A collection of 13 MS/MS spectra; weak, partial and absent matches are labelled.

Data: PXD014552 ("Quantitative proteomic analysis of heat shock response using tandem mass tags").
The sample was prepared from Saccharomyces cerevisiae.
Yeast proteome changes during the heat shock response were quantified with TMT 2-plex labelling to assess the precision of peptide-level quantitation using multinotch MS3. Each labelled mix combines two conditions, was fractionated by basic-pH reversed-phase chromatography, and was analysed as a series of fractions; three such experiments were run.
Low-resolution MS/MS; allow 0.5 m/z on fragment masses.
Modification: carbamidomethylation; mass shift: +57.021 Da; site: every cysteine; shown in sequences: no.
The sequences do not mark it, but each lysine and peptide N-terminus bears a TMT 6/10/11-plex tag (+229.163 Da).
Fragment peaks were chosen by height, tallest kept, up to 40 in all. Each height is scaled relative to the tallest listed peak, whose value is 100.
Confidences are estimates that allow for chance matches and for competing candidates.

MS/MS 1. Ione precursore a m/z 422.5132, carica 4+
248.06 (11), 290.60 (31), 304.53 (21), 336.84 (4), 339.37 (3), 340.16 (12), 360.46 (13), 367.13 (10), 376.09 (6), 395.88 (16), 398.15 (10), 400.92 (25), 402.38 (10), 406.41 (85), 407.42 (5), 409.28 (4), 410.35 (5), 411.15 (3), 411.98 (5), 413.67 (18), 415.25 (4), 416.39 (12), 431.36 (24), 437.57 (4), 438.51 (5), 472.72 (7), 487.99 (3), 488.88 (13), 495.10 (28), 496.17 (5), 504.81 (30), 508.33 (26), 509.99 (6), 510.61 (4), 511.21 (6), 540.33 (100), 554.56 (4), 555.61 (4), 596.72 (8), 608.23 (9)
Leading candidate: GHAIAM(+15.99)QKK
Conf.: 0.99
Backbone bonds with an ion: 6 of 8; Protein: SAGA complex subunit SPT7 (SPT7, P35177)
Peak identities:
248.06  b3++
304.53  b4++
340.16  b5++
367.13  y2++
376.09  y1
413.67  b6++
431.36  y3++
495.10  b3
496.17  b3 13C
504.81  y4++
540.33  y5++
596.72  y6++
608.23  b4

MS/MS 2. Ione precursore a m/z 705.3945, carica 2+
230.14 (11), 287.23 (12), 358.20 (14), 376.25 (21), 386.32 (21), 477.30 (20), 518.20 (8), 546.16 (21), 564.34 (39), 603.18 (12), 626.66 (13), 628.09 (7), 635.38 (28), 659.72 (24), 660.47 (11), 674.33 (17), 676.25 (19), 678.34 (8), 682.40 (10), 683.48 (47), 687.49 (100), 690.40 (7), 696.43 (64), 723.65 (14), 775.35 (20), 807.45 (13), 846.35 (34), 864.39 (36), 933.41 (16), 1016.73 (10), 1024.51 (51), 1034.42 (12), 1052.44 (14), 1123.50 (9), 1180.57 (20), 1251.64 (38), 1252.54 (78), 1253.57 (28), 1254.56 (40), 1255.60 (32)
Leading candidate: GVCGTAASTK
Conf.: 0.99
Backbone bonds with an ion: 8 of 9; Protein: Free methionine-R-sulfoxide reductase (YKL069W, P36088)
Peak identities:
287.23  b1
358.20  a2 or y1-H2O
376.25  y1
386.32  b2
477.30  y2
518.20  a3
546.16  b3
564.34  y3
603.18  b4
635.38  y4
696.43  parent-H2O++
775.35  b6
807.45  y6
846.35  b7
864.39  y7
933.41  b8
1024.51  y8
1034.42  b9
1123.50  y9

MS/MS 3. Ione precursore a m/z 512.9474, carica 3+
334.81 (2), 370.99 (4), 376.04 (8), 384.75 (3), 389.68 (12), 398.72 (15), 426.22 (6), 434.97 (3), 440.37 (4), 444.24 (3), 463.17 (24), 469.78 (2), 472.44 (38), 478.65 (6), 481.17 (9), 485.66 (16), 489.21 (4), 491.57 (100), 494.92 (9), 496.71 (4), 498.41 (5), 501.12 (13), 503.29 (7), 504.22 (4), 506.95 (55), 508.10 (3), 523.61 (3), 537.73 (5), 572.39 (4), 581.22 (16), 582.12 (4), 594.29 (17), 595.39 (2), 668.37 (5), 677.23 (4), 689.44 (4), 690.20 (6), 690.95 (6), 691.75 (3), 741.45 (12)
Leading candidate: TLHSQM(+15.99)MSK
Conf.: 0.98
Backbone bonds with an ion: 7 of 8; Protein: DNA-directed RNA polymerase III subunit RPC6 (RPC34, P32910)
Peak identities:
334.81  b4++
376.04  y1
389.68  b5-H2O++
398.72  b5++
444.24  b2
463.17  y2
472.44  b6++
478.65  y6++
506.95  parent-H2O+++
537.73  b7++
581.22  b3 or b8++
594.29  y3
595.39  y3 13C
668.37  b4
741.45  y4

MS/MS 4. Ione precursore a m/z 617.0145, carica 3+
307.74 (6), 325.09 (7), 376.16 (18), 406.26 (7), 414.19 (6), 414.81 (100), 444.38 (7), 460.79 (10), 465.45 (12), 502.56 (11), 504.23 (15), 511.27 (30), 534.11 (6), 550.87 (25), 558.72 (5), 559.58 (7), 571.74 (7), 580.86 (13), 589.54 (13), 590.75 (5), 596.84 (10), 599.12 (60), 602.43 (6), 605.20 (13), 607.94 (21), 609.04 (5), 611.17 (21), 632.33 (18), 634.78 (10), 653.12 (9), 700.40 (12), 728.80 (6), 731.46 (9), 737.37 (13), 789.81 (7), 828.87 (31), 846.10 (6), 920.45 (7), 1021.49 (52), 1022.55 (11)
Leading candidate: M(+15.99)EFPGLTPVQQK
Conf.: 0.99
Backbone bonds with an ion: 7 of 11; Protein: ATP-dependent RNA helicase MSS116, mitochondrial (MSS116, P15424)
Peak identities:
376.16  y1
414.81  y5++
460.79  b6++
465.45  y6++
504.23  y2
511.27  b7++
599.12  y9++
611.17  parent-H2O+++
632.33  y3
653.12  b3
731.46  y4
737.37  b11++ or y11++
920.45  b6
1021.49  b7
1022.55  b7 13C

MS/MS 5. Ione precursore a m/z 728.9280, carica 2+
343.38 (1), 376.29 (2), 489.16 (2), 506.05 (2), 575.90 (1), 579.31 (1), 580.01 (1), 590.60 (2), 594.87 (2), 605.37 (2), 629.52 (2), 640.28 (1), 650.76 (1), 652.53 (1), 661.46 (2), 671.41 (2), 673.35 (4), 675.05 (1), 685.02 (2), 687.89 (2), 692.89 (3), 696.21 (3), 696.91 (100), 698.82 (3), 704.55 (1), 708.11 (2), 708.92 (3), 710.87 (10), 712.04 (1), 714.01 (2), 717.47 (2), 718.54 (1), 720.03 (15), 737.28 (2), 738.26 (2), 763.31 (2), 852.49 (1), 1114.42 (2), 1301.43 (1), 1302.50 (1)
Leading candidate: not identified

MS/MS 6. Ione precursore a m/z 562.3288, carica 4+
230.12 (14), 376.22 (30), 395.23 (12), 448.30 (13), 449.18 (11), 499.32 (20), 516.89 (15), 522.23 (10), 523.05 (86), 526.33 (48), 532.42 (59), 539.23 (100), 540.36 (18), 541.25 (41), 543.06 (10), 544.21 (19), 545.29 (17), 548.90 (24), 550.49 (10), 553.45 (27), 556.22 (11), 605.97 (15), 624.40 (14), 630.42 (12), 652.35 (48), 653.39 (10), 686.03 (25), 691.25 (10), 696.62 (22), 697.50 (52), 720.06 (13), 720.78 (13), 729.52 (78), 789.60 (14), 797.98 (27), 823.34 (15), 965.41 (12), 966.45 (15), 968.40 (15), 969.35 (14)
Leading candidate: EALPKVNCSHLYK
Conf.: 0.99
Backbone bonds with an ion: 8 of 12; Protein: Carbonic anhydrase (NCE103, P53615)
Peak identities:
376.22  y1
395.23  y4++
499.32  b5++
522.23  y2-NH3
532.42  b10+++
539.23  y2
540.36  y2 13C
548.90  b6++
605.97  b7++
652.35  y3
653.39  y3 13C
686.03  b8++
729.52  b9++
789.60  y4 or b10-NH3++
797.98  b10++

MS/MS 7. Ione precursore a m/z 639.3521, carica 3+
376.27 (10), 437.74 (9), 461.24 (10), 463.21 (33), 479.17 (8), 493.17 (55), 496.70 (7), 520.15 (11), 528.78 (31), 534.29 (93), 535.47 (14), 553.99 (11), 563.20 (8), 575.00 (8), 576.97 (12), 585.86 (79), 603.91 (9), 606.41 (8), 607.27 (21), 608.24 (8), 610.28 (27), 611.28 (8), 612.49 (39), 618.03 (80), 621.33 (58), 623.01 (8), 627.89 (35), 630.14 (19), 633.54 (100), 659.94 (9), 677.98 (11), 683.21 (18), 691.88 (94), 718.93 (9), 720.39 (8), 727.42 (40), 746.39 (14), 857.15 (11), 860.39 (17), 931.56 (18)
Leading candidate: ASM(+15.99)ANHQANLVASK
Conf.: 0.99
Backbone bonds with an ion: 8 of 13; Protein: Regulator of V-ATPase in vacuolar membrane protein 2 (RAV2, Q03956)
Peak identities:
376.27  y1
437.74  y10+++
463.21  y2
493.17  b7++
528.78  b8++
534.29  y3
535.47  y3 13C
576.97  b9-H2O++
585.86  b9++
606.41  b4
691.88  b11++ or y11++
720.39  b5
727.42  b12++
746.39  y5
860.39  y6
931.56  y7

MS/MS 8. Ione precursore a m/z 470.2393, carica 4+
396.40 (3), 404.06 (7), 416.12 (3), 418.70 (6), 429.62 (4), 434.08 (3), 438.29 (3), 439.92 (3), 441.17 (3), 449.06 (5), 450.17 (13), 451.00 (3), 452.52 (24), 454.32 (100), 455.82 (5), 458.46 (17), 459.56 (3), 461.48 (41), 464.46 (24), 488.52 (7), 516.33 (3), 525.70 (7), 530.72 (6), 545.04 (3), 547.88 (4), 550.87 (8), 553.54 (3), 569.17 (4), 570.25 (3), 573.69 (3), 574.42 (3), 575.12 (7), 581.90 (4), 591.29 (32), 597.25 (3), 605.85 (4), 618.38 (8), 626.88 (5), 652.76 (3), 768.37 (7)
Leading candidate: none found

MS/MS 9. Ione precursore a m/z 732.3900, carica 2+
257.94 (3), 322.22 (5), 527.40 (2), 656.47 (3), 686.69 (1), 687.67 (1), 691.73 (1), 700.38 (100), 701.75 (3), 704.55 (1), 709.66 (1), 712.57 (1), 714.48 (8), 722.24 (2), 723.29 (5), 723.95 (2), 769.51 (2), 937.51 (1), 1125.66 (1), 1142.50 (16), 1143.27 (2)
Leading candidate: unknown

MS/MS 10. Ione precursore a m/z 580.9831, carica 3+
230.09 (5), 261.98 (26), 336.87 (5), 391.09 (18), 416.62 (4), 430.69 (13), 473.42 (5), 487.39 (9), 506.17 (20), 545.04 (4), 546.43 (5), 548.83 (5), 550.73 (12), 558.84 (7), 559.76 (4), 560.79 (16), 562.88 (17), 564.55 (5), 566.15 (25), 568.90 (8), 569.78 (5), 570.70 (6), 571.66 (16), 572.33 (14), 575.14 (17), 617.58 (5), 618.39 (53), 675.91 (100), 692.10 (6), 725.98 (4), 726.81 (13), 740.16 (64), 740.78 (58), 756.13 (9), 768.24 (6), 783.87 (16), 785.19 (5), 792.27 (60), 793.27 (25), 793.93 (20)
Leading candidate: KICLFDDESR
Conf.: 0.99
Backbone bonds with an ion: 7 of 9; Protein: Putative magnesium-dependent phosphatase YER134C (YER134C, P40081)
Peak identities:
261.98  y2
391.09  y3
430.69  b3++
487.39  b4++
506.17  y4
560.79  b5++
568.90  y9-H2O++
575.14  parent-H2O+++
618.39  b6++
675.91  b7++
740.16  b8++
768.24  y6
783.87  b9++

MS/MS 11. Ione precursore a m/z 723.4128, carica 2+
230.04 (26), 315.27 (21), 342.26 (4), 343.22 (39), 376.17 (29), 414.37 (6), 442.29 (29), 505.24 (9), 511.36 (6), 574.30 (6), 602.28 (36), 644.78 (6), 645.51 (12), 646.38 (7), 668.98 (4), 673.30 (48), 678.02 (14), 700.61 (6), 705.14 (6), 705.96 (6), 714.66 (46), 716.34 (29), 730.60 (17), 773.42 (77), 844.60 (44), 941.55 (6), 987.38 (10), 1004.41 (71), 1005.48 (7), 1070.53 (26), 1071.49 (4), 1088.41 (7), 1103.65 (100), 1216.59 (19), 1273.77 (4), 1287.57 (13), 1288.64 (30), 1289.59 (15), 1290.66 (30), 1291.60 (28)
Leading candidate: IVCAGPNEK
Conf.: 0.99
Backbone bonds with an ion: 7 of 8; Protein: Glutathione reductase (GLR1, P41921)
Peak identities:
315.27  a1
343.22  b1
376.17  y1
414.37  a2
442.29  b2
505.24  y2
574.30  a3
602.28  b3
673.30  b4
714.66  parent-H2O++
716.34  y4
773.42  y5
844.60  y6
941.55  b7
987.38  y7-NH3
1004.41  y7
1005.48  y7 13C
1070.53  b8
1071.49  b8 13C
1103.65  y8

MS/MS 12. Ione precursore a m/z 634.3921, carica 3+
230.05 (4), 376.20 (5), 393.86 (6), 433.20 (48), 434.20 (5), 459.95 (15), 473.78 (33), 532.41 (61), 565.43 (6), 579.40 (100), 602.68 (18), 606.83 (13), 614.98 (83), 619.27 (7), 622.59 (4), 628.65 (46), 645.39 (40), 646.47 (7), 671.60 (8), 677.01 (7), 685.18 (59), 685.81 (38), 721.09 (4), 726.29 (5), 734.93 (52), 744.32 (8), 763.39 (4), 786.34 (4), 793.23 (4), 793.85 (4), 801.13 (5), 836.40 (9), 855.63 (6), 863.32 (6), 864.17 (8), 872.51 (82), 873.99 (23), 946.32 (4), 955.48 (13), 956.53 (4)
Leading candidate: AKQCPNVLVGK
Conf.: 0.99
Backbone bonds with an ion: 9 of 10; Protein: Large ribosomal subunit protein mL58 (MRPL20, P22354)
Peak identities:
376.20  y1
393.86  b3++
433.20  y2
434.20  y2 13C
473.78  b4++
532.41  y3
579.40  b6++
622.59  y9++
645.39  y4
646.47  y4 13C
685.18  b8++
734.93  b9++
744.32  y5
763.39  b10++
786.34  b3
801.13  y10++
946.32  b4
955.48  y7
956.53  y7 13C

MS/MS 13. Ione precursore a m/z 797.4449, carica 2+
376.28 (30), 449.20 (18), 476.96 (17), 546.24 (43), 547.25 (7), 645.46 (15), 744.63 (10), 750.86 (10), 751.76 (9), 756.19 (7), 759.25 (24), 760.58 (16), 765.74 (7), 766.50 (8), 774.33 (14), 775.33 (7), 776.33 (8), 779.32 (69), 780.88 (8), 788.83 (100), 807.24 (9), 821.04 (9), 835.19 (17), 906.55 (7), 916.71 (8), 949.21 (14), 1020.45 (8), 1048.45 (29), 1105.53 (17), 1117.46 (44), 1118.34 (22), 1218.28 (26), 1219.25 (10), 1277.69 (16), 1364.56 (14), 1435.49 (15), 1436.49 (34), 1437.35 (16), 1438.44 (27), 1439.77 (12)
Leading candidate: SCPNFNVGIK
Conf.: 0.99
Backbone bonds with an ion: 9 of 9; Protein: Vesicular-fusion protein SEC18 (SEC18, P18759)
Peak identities:
376.28  y1
449.20  a2
476.96  b2
546.24  y3
547.25  y3 13C
645.46  y4
759.25  y5
807.24  a5
835.19  b5
906.55  y6
949.21  b6
1020.45  y7
1048.45  b7
1105.53  b8
1117.46  y8
1118.34  y8 13C
1218.28  b9
1219.25  b9 13C
1277.69  y9